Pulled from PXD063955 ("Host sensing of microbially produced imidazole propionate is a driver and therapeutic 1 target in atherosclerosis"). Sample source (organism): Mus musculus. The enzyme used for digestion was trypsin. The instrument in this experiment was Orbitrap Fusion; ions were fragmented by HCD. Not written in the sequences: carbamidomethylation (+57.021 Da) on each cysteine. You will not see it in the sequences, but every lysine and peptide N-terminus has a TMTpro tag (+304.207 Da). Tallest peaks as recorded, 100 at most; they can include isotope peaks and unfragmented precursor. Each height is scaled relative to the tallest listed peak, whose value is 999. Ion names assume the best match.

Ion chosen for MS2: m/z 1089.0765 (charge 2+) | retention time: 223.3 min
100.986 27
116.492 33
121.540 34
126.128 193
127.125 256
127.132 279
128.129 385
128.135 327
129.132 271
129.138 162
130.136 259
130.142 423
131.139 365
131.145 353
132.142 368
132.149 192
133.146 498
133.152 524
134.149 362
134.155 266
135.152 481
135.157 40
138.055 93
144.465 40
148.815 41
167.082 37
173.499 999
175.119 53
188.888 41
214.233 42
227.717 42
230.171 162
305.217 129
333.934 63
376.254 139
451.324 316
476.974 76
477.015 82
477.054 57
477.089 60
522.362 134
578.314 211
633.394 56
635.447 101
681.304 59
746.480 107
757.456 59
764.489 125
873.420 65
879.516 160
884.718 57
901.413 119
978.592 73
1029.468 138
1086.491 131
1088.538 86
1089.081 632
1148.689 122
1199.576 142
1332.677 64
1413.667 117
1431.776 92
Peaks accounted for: 451.324: y1+, 522.362: y2+, 635.447: y3+, 764.489: y4+, 879.516: y5+, 978.592: y6+, 1148.689: y8+, 376.254: b1+, 578.314: b3+, 901.413: b5+, 1029.468: b6+, 1086.491: b7+, 1199.576: b8+, 1413.667: b10+, 746.480: y4-H2O+, 873.420: a5+, 1089.081: precursor++, 305.217: cleaved tag, 126.128: reporter ion, 127.125: reporter ion, 127.132: reporter ion, 128.129: reporter ion, 128.135: reporter ion, 129.132: reporter ion, 129.138: reporter ion, 130.136: reporter ion, 130.142: reporter ion, 131.139: reporter ion, 131.145: reporter ion, 132.142: reporter ion, 132.149: reporter ion, 133.146: reporter ion, 133.152: reporter ion, 134.149: reporter ion, 134.155: reporter ion, 135.152: reporter ion, 135.157: reporter ion
Leading candidate: ASDCYQGLVDELAK, 99%
Chemical formula: C82[13C]14H155N19[15N]4O31S
Explained intensity: 79%
Bonds covered: 11 of 13
Source protein: IQ motif containing GTPase activating protein 3 (Iqgap3, F8VQ29)
Species: Mus musculus